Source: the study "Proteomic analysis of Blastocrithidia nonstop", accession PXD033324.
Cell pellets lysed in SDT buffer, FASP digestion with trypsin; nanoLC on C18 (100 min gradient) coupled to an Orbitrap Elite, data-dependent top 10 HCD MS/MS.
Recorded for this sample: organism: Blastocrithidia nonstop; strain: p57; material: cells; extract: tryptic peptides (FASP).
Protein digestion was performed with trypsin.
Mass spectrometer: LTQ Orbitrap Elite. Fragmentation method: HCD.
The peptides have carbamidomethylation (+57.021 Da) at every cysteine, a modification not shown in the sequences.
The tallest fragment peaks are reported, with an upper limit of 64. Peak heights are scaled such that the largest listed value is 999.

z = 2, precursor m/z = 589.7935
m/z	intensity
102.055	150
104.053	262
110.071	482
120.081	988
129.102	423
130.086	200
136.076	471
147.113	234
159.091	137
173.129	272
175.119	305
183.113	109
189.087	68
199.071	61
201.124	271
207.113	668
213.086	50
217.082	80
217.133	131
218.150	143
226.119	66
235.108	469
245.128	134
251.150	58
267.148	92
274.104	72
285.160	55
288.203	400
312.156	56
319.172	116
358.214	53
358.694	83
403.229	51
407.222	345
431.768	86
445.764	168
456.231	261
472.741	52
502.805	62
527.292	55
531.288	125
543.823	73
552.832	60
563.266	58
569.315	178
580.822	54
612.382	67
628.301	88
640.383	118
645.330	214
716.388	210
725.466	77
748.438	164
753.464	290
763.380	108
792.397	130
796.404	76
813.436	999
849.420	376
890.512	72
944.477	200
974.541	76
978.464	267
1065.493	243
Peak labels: y1 +R 175.12, y2 +L 288.20, y3 +D 403.23, y5 +GA 531.29, y6 +N 645.33, y7 +F 792.40, y8 +G 849.42, y9 +E 978.46, y10 +S 1065.49, b2 +LS 201.12, y6-NH3 628.30, b2-H2O 183.11, b3-H2O 312.16, a2 173.13, internal-SEG 274.10, immonium E 102.06, immonium F 120.08
What it could be:
1. LSEGFNGADLR	99%
Precursor error: -0.3 ppm; Intensity explained: 33%; Measured neutral mass: 1177.572 Da; Order not shown by the fragments: G7-A8